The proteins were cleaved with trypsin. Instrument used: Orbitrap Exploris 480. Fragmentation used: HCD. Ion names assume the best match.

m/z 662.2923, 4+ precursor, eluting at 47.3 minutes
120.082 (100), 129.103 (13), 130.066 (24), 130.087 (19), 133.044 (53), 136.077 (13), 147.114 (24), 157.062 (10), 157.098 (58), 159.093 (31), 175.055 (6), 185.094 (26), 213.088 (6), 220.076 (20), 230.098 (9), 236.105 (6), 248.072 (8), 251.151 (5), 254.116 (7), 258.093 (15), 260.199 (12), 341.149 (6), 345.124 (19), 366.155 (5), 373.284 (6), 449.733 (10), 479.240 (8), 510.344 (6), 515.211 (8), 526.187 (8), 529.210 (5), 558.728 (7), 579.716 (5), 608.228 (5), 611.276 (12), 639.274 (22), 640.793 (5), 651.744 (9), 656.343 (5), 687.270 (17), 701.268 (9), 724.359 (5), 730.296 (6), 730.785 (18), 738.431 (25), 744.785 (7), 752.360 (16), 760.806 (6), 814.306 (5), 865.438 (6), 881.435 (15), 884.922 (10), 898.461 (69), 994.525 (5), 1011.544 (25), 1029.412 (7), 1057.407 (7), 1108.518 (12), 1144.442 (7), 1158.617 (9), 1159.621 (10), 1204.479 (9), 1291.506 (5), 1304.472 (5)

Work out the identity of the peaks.
120.082: imm F, 129.103: y1-H2O+, 130.087: y1-NH3+, 133.044: imm C(cam), 136.077: imm Y, 147.114: y1+, 157.098: a2+, 159.093: imm W, 185.094: b2+, 213.088: internal PD, 220.076: internal C[+57.0215]S-CO, 230.098: internal PC[+57.0215]-CO, 248.072: internal C[+57.0215]S, 251.151: internal HL, 258.093: internal PC[+57.0215], 260.199: y2+, 345.124: b3+, 366.155: internal NNH, 373.284: y3+, 449.733: y7++, 479.240: internal NNHL, 510.344: y4+, 526.187: internal C[+57.0215]NNH, 529.210: b5+, 651.744: b12++, 738.431: y6+, 744.785: b13++, 881.435: y7-NH3+, 884.922: y14++, 898.461: y7+, 994.525: y8-NH3+, 1011.544: y8+, 1158.617: y9+, 1159.621: y9+ iso1

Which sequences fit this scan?
SPC[+57.0215]SPDAYHDDGWFIC[+57.0215]NNHLIK
Confidence in the match: 99%

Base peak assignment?
The ion imm F gives the peak at m/z 120.082; it corresponds to the immonium ion of phenylalanine.

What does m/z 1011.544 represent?
It is y8+ at m/z 1011.544: the last 8 residues (ICNNHLIK), charge 1+.

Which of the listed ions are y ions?
y1, y2, y3, y4, y6, y7, y8, y9 and y14.